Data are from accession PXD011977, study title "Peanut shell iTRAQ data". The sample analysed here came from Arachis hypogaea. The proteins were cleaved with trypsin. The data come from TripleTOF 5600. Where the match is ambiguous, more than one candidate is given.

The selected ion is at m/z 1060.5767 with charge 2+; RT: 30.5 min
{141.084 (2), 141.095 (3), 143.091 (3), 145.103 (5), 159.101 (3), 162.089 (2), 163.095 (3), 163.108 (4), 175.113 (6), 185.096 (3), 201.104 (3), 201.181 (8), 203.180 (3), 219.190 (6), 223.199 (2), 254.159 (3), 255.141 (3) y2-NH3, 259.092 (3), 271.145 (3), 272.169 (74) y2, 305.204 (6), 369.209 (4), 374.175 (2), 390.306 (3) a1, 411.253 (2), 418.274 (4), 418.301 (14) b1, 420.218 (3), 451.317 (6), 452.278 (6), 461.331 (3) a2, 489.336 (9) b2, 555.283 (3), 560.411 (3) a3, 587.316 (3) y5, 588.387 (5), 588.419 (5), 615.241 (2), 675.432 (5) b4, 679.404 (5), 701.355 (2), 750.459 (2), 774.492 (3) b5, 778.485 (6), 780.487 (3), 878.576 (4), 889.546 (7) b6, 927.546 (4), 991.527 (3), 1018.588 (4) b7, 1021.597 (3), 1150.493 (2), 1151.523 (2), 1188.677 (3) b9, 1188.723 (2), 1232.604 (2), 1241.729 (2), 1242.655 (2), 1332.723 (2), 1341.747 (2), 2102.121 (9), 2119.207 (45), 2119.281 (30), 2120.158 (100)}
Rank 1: [iTRAQ8plex]-LAVSVDEGISEESIDPR (high)
Modifications: an iTRAQ 8-plex tag on the N-terminus
Elemental formula: C83[13C]7H150N23[15N]O34
Monoisotopic mass: 2119.0951 Da
Share of listed intensity explained: 28%
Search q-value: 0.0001
Precursor neutral mass: 2119.139 Da
Residues whose order the peaks leave open: V3-S4, G8-I9, S10-E12, S13-D15, P16-R17